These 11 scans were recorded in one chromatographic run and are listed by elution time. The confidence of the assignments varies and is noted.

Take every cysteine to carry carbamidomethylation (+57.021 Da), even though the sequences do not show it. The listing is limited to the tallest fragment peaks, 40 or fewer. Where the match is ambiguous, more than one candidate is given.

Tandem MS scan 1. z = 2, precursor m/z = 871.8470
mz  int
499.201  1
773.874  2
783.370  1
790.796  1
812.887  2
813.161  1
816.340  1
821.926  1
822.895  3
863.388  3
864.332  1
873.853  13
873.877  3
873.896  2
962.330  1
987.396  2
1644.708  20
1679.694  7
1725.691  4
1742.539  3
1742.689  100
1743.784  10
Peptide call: FM[+15.9949]EQSRS[+79.9663]PSVS[+79.9663]PSK, 25%; or FM[+15.9949]EQS[+79.9663]RSPSVS[+79.9663]PSK, 10%; or FM[+15.9949]EQSRS[+79.9663]PSVSPS[+79.9663]K, 10%; or FM[+15.9949]EQSRS[+79.9663]PS[+79.9663]VSPSK, 5%; or another sequence or form, 50%
Assignments, taking the likeliest candidate: 962.330 -> b7; 1742.689 -> parent

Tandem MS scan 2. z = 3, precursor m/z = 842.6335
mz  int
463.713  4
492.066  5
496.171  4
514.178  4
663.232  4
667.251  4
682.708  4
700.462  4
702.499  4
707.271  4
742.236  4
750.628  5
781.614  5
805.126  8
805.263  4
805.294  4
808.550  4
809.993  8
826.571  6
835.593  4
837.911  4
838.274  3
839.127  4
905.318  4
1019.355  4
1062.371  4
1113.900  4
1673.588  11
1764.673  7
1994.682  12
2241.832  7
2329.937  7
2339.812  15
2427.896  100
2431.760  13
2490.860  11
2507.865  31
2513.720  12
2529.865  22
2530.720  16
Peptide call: GEDTEMQNDSFHS[+79.9663]DS[+79.9663]HMDRK, 35%; or GEDTEMQNDS[+79.9663]FHSDS[+79.9663]HMDRK, 30%; or GEDTEMQNDS[+79.9663]FHS[+79.9663]DSHMDRK, 20%
Source protein: Protein IWS1 homolog (IWS1, Q96ST2)
Assignments, taking the likeliest candidate: 1994.682 -> y15; 1062.371 -> y16++; 2339.812 -> y18; 663.232 -> b6; 905.318 -> b8; 2241.832 -> y18-H3PO4; 514.178 -> b5-H2O

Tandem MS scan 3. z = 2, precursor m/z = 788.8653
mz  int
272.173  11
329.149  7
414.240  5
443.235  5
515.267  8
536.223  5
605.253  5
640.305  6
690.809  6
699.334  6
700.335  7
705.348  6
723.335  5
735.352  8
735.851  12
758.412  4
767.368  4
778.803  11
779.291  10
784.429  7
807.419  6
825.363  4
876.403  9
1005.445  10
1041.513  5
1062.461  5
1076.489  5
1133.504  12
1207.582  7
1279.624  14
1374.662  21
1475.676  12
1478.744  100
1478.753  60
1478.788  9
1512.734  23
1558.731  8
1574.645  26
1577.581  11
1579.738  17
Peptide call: AKPAM[+15.9949]PQDSVPS[+79.9663]PR, 90%
Explained intensity: 13%
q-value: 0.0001
Source protein: ATP-citrate synthase (ACLY, P53396)
Order taken from the database: A1-A4, P6-V10, P11-S12, P13-R14
Assignments: 272.173 -> y2; 536.223 -> y4; 1062.461 -> y9; 605.253 -> y10++; 515.267 -> b5; 1041.513 -> b10; 1279.624 -> y12-H3PO4; 640.305 -> y12-H3PO4++; 1207.582 -> b12-H3PO4

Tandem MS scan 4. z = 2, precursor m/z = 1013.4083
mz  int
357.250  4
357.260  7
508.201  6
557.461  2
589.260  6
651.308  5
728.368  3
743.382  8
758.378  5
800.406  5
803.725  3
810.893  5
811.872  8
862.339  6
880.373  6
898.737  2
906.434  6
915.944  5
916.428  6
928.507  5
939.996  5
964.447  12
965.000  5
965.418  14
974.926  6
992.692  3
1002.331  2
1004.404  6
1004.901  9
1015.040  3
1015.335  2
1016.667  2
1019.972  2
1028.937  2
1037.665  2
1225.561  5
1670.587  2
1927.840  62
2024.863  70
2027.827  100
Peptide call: VAYEGS[+79.9663]DS[+79.9663]EKGEGAEPLK, 65%; or VAY[+79.9663]EGSDS[+79.9663]EKGEGAEPLK, 15%; or VAY[+79.9663]EGS[+79.9663]DSEKGEGAEPLK, 10%
Source protein: Endonuclease III-like protein 1 (NTHL1, P78549)
Assignments, taking the likeliest candidate: 357.250 -> y3; 743.382 -> y7; 800.406 -> y8; 928.507 -> y9; 589.260 -> b6-H3PO4; 1004.404 -> parent-H2O++; 1004.901 -> parent-NH3++

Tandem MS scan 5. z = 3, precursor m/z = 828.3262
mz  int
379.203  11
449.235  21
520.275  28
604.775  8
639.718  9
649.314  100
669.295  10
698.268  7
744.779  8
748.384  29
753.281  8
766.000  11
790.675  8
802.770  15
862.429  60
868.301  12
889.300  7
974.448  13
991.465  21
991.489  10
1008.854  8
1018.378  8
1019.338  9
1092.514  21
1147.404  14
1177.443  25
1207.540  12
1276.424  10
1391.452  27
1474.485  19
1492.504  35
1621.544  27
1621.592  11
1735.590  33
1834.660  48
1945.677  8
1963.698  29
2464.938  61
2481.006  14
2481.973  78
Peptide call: SKFDS[+79.9663]DEEEEDTENVEAASSGK, 55%; or S[+79.9663]KFDSDEEEEDTENVEAASSGK, 35%
Source protein: Arginine/serine-rich protein PNISR (PNISR, Q8TF01)
Assignments, taking the likeliest candidate: 449.235 -> y5; 520.275 -> y6; 649.314 -> y7; 748.384 -> y8; 862.429 -> y9; 991.465 -> y10; 1092.514 -> y11; 1207.540 -> y12; 889.300 -> b7; 1276.424 -> b10; 1391.452 -> b11; 1492.504 -> b12; 1621.544 -> b13; 1735.590 -> b14; 868.301 -> b14++; 1834.660 -> b15; 1963.698 -> b16; 974.448 -> y10-NH3; 1474.485 -> b12-H2O; 802.770 -> b13-NH3++; 1945.677 -> b16-H2O; 1008.854 -> b17-H2O++

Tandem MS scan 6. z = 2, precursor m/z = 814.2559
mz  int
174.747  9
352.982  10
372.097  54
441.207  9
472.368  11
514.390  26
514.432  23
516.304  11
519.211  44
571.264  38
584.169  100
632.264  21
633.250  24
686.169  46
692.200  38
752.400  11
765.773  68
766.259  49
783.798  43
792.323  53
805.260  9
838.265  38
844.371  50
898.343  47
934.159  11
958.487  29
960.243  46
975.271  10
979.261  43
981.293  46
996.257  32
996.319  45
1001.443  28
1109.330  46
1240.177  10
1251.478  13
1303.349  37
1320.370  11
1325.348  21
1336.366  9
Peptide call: FCCQSCVS[+79.9663]EY[+79.9663]K, 30%; or FCCQS[+79.9663]CVSEY[+79.9663]K, 15%; or FCCQS[+79.9663]CVS[+79.9663]EYK, 10%; or another sequence or form, 45%
Assignments, taking the likeliest candidate: 1109.330 -> b8; 805.260 -> parent-H2O++

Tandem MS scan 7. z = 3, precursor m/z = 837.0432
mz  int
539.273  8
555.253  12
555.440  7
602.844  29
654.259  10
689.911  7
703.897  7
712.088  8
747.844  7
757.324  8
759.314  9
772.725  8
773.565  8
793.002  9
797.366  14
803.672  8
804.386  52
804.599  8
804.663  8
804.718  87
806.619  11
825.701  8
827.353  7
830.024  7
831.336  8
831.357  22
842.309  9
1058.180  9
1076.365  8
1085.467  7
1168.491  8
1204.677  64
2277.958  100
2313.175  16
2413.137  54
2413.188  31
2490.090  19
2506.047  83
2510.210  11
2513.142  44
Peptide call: AASS[+79.9663]DQLRDNS[+79.9663]PPPAFKPEPPK, 30%; or AAS[+79.9663]SDQLRDNS[+79.9663]PPPAFKPEPPK, 25%; or another sequence or form, 45%
Assignments, taking the likeliest candidate: 1204.677 -> y11; 602.844 -> y11++; 804.386 -> parent-H3PO4+++; 831.357 -> parent-NH3+++; 804.718 -> parent-H3PO4+++ M+1

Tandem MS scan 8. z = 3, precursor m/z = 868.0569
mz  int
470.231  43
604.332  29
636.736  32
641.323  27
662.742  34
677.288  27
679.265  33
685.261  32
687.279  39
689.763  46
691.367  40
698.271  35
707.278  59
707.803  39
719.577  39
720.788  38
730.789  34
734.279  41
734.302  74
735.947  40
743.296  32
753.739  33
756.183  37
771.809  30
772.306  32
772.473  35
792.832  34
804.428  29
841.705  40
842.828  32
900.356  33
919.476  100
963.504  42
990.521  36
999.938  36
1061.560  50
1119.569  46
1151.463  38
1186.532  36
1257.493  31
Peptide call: TEY[+79.9663]FAQHEQGAAAGAADISTLDQK, 85%; or another sequence or form, 15%
Explained intensity: 27%
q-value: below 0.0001
Source protein: HAUS augmin-like complex subunit 7 (HAUS7, Q99871)
Order taken from the database: T1-E2, Y3-A12, A13-G14, D17-I18, T20-K24
Assignments: 604.332 -> y5; 691.367 -> y6; 919.476 -> y8; 990.521 -> y9; 1061.560 -> y10; 1186.532 -> y22++; 707.278 -> b12++; 698.271 -> b12-H2O++; 734.279 -> b13-NH3++

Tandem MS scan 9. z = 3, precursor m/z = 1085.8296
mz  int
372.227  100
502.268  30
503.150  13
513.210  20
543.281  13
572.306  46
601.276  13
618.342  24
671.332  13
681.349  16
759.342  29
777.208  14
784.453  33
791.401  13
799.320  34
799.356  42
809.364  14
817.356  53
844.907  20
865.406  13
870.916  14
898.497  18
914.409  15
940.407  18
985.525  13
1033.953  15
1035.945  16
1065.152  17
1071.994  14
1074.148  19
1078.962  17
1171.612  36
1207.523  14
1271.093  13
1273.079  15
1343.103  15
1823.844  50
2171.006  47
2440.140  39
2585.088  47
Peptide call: TAQQNGDTPEAQGLDITTY[+79.9663]GESNLVAEPQK, 65%; or TAQQNGDTPEAQGLDIT[+79.9663]TYGESNLVAEPQK, 15%; or TAQQNGDTPEAQGLDITT[+79.9663]YGESNLVAEPQK, 5%
Source protein: Condensin complex subunit 2 (NCAPH, Q15003)
Assignments, taking the likeliest candidate: 372.227 -> y3; 572.306 -> y5; 784.453 -> y7; 898.497 -> y8; 985.525 -> y9; 1171.612 -> y11; 865.406 -> y15++; 1071.994 -> y19++; 2440.140 -> y22; 1271.093 -> y23++; 2585.088 -> b24; 914.409 -> y16-NH3++; 799.320 -> b8-NH3; 1823.844 -> b18-H2O; 503.150 -> internal TTY[+79.9663]G

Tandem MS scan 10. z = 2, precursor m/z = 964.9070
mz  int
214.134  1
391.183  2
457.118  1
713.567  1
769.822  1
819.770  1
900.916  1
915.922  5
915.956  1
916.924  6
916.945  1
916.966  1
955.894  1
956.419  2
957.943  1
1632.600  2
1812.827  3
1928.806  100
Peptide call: none found

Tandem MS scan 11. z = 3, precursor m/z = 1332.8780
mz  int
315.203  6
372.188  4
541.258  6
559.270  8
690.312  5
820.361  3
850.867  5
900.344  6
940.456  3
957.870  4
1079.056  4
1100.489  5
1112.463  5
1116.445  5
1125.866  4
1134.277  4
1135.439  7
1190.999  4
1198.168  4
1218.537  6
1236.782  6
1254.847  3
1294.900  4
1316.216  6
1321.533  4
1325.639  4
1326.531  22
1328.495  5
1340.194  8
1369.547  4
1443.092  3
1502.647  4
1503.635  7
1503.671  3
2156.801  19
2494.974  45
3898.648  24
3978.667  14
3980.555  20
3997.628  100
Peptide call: [-17.0265]-QQLEEEEENFSRPQIDENPLDDNS[+79.9663]EEEMEDAPK, 85%; or another sequence or form, 15%
Explained intensity: 26%
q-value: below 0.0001
Source protein: DnaJ homolog subfamily C member 21 (DNAJC21, Q5F1R6)
Order taken from the database: Q1-N9, S11-R12, P13-Q14, D16-E27, E29-D30, A31-K33
Assignments: 315.203 -> y3; 559.270 -> y5; 690.312 -> y6; 2156.801 -> y18; 1135.439 -> y19++; 2494.974 -> y21; 1369.547 -> y23++; 1443.092 -> y24++; 1502.647 -> b12; 541.258 -> y5-H2O

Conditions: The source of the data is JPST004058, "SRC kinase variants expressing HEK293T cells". Organism of origin: Homo sapiens. HEK293T cells expressing GFP-fused SRC kinase domain variants were compared with GFP-only control cells. Phosphopeptides were enriched and analysed by phosphoproteomics to study the effects of the variants. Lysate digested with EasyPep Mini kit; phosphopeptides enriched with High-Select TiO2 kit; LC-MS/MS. Experimental condition: strain: HEK293T; material: cell lysate; extract: TiO2 phosphopeptide enrichment. Protease for the digest: trypsin.